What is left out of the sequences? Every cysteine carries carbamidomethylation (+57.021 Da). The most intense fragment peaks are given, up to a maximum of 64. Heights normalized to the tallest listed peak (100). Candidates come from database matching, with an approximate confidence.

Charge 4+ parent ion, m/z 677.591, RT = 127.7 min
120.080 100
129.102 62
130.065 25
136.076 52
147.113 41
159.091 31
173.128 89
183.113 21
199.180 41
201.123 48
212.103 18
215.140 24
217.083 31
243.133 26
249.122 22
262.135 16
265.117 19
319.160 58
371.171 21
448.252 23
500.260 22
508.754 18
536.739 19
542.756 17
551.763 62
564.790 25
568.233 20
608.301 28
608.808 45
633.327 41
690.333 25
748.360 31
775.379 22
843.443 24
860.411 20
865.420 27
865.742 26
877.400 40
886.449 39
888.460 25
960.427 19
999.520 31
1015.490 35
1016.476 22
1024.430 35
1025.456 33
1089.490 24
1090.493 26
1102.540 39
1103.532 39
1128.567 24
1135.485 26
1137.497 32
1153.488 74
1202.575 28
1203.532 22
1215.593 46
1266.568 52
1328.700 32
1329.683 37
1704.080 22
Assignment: ISQ[Deamidated]LTRMGPTELLIEM[Oxidation]EDWKGDK
Confidence: 0.90
Mods: deamidation on Q3 and oxidation on M16; Share of listed intensity explained: 42%; Bonds covered: 14 of 22; From protein: Fibrinogen beta chain (FGB, P02675); Residues: 329-351
Explained peaks:
y1-H2O: 129.102
y1: 147.113
imm. W: 159.091
a2: 173.128
b2-H2O: 183.113
b2: 201.123
y2: 262.135
y3: 319.160
y9-H2O²⁺: 568.233
b11²⁺: 608.301
y5: 633.327
y11²⁺: 690.333
y6: 748.360
y22³⁺: 865.420
y7: 877.400
b8: 888.460
y8: 1024.430
y9-H2O: 1135.485
y9: 1153.488
b11: 1215.593
y10: 1266.568
b12: 1328.700

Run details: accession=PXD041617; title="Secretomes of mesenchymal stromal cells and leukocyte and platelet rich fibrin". The sample was taken from Homo sapiens. Conditions of this sample: material: L-PRF conditioned medium; extract: conditioned medium, 3 kDa ultrafiltration. Enzymatic digestion was performed using trypsin. Tandem mass spectra were obtained on LTQ Orbitrap Elite by means of HCD fragmentation.